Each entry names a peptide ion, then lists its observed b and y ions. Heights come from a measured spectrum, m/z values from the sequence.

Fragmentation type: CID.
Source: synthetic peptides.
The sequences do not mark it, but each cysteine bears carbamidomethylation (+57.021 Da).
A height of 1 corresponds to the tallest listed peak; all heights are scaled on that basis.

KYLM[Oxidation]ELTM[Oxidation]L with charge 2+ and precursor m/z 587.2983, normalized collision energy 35
279.137, 0.41 [y2]
292.166, 0.03 [b2]
341.167, 0.05 [b5++]
380.185, 0.58 [y3]
397.709, 0.01 [b6++]
405.250, 0.15 [b3]
448.233, 0.04 [b7++]
493.269, 0.16 [y4]
521.751, 1.00 [b8++]
552.285, 0.31 [b4]
622.312, 0.19 [y5]
681.328, 0.21 [b5]
769.347, 0.22 [y6]
794.412, 0.79 [b6]
882.431, 0.07 [y7]
895.459, 0.71 [b7]
1042.495, 0.23 [b8]
1045.494, 0.01 [y8]

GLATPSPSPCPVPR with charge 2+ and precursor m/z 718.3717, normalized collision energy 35
242.150, 0.03 [b3]
272.172, 0.08 [y2]
343.198, 0.20 [b4]
371.240, 0.02 [y3]
440.250, 0.02 [b5]
455.234, 0.10 [y8++]
468.293, 0.06 [y4]
498.750, 0.05 [y9++]
527.282, 0.05 [b6]
547.277, 0.71 [y10++]
597.800, 0.35 [y11++]
624.335, 0.05 [b7]
628.324, 0.04 [y5]
633.319, 0.12 [y12++]
725.376, 0.09 [y6]
808.420, 0.07 [b9]
812.408, 0.03 [y7]
909.461, 0.27 [y8]
968.451, 0.03 [b10]
996.493, 0.07 [y9]
1065.503, 0.01 [b11]
1093.546, 1.00 [y10]
1164.572, 0.14 [b12]
1194.594, 0.03 [y11]
1261.625, 0.06 [b13]
1265.631, 0.01 [y12]
1378.715, 0.01 [y13]

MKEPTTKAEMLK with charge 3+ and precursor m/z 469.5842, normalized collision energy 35
147.113, 0.04 [y1]
195.096, 0.03 [b3++]
196.122, 0.01 [y3++]
260.143, 0.17 [b2]
260.197, 0.17 [y2]
294.147, 0.02 [b5++]
296.162, 0.01 [y5++]
344.670, 0.01 [b6++]
360.210, 0.04 [y6++]
389.185, 0.25 [b3]
391.237, 0.10 [y3]
408.718, 0.04 [b7++]
410.733, 0.10 [y7++]
444.236, 0.02 [b8++]
461.257, 0.39 [y8++]
486.238, 0.02 [b4]
508.758, 0.03 [b9++]
509.784, 0.68 [y9++]
520.280, 0.05 [y4]
574.278, 0.75 [b10++]
574.305, 0.75 [y10++]
587.286, 0.07 [b5]
591.317, 0.14 [y5]
630.820, 0.19 [b11++]
638.352, 1.00 [y11++]
688.333, 0.03 [b6]
719.412, 0.05 [y6]
816.428, 0.01 [b7]
820.460, 0.02 [y7]
921.507, 0.01 [y8]
1016.508, 0.01 [b9]
1018.560, 0.03 [y9]
1147.549, 0.01 [b10]
1147.603, 0.01 [y10]

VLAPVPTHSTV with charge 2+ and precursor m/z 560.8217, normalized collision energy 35
213.160, 0.29 [b2]
219.134, 0.02 [y2]
284.197, 0.33 [b3]
306.166, 0.01 [y3]
321.166, 0.01 [y6++]
370.701, 0.01 [y7++]
381.250, 0.01 [b4]
408.242, 0.01 [b8++]
419.227, 0.56 [y8++]
443.225, 0.28 [y4]
451.758, 0.03 [b9++]
454.745, 1.00 [y9++]
480.318, 0.24 [b5]
502.282, 0.28 [b10++]
511.287, 0.06 [y10++]
544.273, 0.08 [y5]
577.371, 0.01 [b6]
641.325, 0.50 [y6]
678.419, 0.01 [b7]
740.394, 0.04 [y7]
815.477, 0.01 [b8]
837.446, 0.91 [y8]
902.509, 0.02 [b9]
908.484, 0.40 [y9]
1003.557, 0.03 [b10]
1021.568, 0.01 [y10]

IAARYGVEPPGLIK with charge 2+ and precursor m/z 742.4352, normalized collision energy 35
256.166, 0.01 [b3]
260.197, 0.04 [y2]
366.214, 0.01 [b7++]
373.281, 0.01 [y3]
377.229, 0.01 [y7++]
412.267, 0.03 [b4]
430.302, 0.02 [y4]
455.274, 0.01 [y9++]
479.261, 0.02 [b9++]
527.355, 0.05 [y5]
527.788, 0.05 [b10++]
536.805, 0.01 [y10++]
556.298, 0.12 [b11++]
575.330, 0.02 [b5]
612.840, 0.22 [b12++]
614.856, 0.01 [y11++]
624.408, 0.71 [y6]
632.352, 0.01 [b6]
650.375, 0.04 [y12++]
669.382, 0.09 [b13++]
685.893, 0.02 [y13++]
731.420, 0.10 [b7]
753.451, 0.02 [y7]
852.519, 0.01 [y8]
860.462, 1.00 [b8]
909.540, 0.03 [y9]
957.515, 0.06 [b9]
1054.568, 0.01 [b10]
1072.604, 0.06 [y10]
1111.589, 0.07 [b11]
1224.674, 0.23 [b12]
1228.705, 0.01 [y11]
1299.742, 0.01 [y12]
1337.758, 0.16 [b13]
1370.779, 0.01 [y13]

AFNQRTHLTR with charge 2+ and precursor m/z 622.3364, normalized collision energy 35
175.119, 0.07 [y1]
219.113, 0.07 [b2]
276.167, 0.35 [y2]
309.161, 0.02 [b5++]
314.182, 0.01 [y5++]
333.156, 0.04 [b3]
359.685, 0.01 [b6++]
389.251, 0.29 [y3]
392.233, 0.14 [y6++]
428.215, 0.30 [b7++]
456.262, 0.34 [y7++]
461.214, 0.15 [b4]
484.757, 0.36 [b8++]
513.284, 0.36 [y8++]
526.310, 1.00 [y4]
535.281, 0.47 [b9++]
586.818, 0.17 [y9++]
617.315, 0.19 [b5]
627.357, 0.39 [y5]
718.363, 0.19 [b6]
783.458, 0.05 [y6]
855.422, 0.49 [b7]
911.517, 0.03 [y7]
968.506, 0.44 [b8]
1025.560, 0.34 [y8]
1069.554, 0.45 [b9]

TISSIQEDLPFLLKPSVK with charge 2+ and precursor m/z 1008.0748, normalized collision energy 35
302.171, 0.01 [b3]
333.213, 0.02 [y3]
389.203, 0.01 [b4]
430.266, 0.43 [y4]
502.287, 0.01 [b5]
558.361, 0.29 [y5]
571.371, 0.02 [y10++]
628.884, 0.02 [y11++]
630.346, 0.02 [b6]
671.445, 0.15 [y6]
693.406, 0.02 [y12++]
757.435, 0.07 [y13++]
759.388, 0.10 [b7]
784.529, 0.12 [y7]
793.445, 0.01 [b14++]
813.977, 0.08 [y14++]
857.493, 0.29 [y15++]
874.415, 0.23 [b8]
885.488, 0.02 [b16++]
931.598, 0.05 [y8]
957.551, 0.02 [y17++]
987.499, 0.09 [b9]
1028.650, 1.00 [y9]
1141.734, 0.57 [y10]
1231.620, 0.04 [b11]
1256.761, 0.33 [y11]
1344.705, 0.09 [b12]
1385.804, 0.39 [y12]
1457.789, 0.13 [b13]
1513.862, 0.32 [y13]
1585.884, 0.06 [b14]
1626.947, 0.03 [y14]
1713.979, 0.02 [y15]
1769.968, 0.02 [b16]
1801.011, 0.03 [y16]
1869.037, 0.03 [b17]

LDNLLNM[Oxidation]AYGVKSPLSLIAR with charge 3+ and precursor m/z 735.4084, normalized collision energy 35
229.118, 0.02 [b2]
246.156, 0.01 [y2]
280.182, 0.01 [y5++]
343.161, 0.09 [b3]
359.240, 0.01 [y3]
385.250, 0.02 [y7++]
456.245, 0.12 [b4]
472.324, 0.01 [y4]
492.814, 0.14 [y9++]
542.348, 0.02 [y10++]
559.356, 0.03 [y5]
569.329, 0.09 [b5]
570.859, 0.12 [y11++]
652.390, 0.09 [y12++]
672.440, 0.01 [y6]
674.850, 0.01 [b12++]
683.372, 0.01 [b6]
687.909, 0.05 [y13++]
718.366, 0.07 [b13++]
761.427, 0.09 [y14++]
766.893, 0.01 [b14++]
769.493, 0.12 [y7]
818.448, 0.93 [y15++]
830.408, 0.01 [b7]
856.525, 0.09 [y8]
866.951, 0.02 [b16++]
874.990, 1.00 [y16++]
901.445, 0.01 [b8]
923.493, 0.01 [b17++]
931.532, 0.18 [y17++]
980.035, 0.01 [b18++]
984.620, 0.01 [y9]
988.554, 0.25 [y18++]
1015.553, 0.01 [b19++]
1064.508, 0.02 [b9]
1083.688, 0.01 [y10]
1121.530, 0.01 [b10]
1140.710, 0.01 [y11]
1220.598, 0.03 [b11]
1303.773, 0.01 [y12]
1348.693, 0.01 [b12]
1374.810, 0.01 [y13]
1435.725, 0.01 [b13]

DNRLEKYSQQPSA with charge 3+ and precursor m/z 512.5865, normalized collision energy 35
177.087, 0.02 [y2]
230.077, 0.01 [b2]
250.135, 0.01 [b4++]
274.140, 0.32 [y3]
314.656, 0.01 [b5++]
378.704, 0.03 [b6++]
386.178, 0.01 [b3]
402.198, 0.04 [y4]
460.235, 0.03 [b7++]
499.262, 0.02 [b4]
503.751, 0.06 [b8++]
530.257, 0.01 [y5]
567.781, 0.10 [b9++]
575.791, 0.01 [y10++]
617.289, 0.01 [y6]
628.305, 0.11 [b5]
631.810, 1.00 [b10++]
653.841, 0.03 [y11++]
680.336, 0.02 [b11++]
710.863, 0.01 [y12++]
723.852, 0.48 [b12++]
756.400, 0.02 [b6]
780.352, 0.02 [y7]
908.447, 0.01 [y8]
919.463, 0.01 [b7]
1006.495, 0.01 [b8]
1134.554, 0.01 [b9]

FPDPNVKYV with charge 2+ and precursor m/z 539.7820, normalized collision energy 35
245.128, 0.12 [b2]
254.660, 0.01 [y4++]
281.150, 0.36 [y2]
360.155, 0.34 [b3]
360.208, 0.34 [y6++]
409.245, 0.24 [y3]
417.721, 0.06 [y7++]
457.208, 0.03 [b4]
466.248, 0.73 [y8++]
481.243, 1.00 [b8++]
508.313, 0.17 [y4]
571.251, 0.08 [b5]
622.356, 0.01 [y5]
670.320, 0.21 [b6]
719.409, 0.45 [y6]
798.414, 0.56 [b7]
834.436, 0.23 [y7]
931.488, 0.07 [y8]
961.478, 0.08 [b8]

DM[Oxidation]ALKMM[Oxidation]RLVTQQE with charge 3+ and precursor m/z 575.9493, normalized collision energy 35
263.070, 0.03 [b2]
276.119, 0.04 [y2]
288.147, 0.01 [b5++]
334.107, 0.01 [b3]
404.178, 0.01 [y3]
427.184, 0.01 [b7++]
437.243, 0.01 [y7++]
447.191, 0.04 [b4]
505.225, 0.08 [y4]
505.235, 0.08 [b8++]
561.777, 0.06 [b9++]
576.281, 0.01 [y9++]
604.294, 0.01 [y5]
611.311, 0.20 [b10++]
640.328, 0.16 [y10++]
661.835, 0.14 [b11++]
696.871, 0.05 [y11++]
717.378, 0.05 [y6]
725.864, 0.48 [b12++]
732.389, 0.13 [y12++]
789.894, 1.00 [b13++]
805.907, 0.01 [y13++]
853.362, 0.01 [b7]
873.479, 0.01 [y7]
1009.463, 0.01 [b8]
1020.514, 0.01 [y8]
1122.547, 0.01 [b9]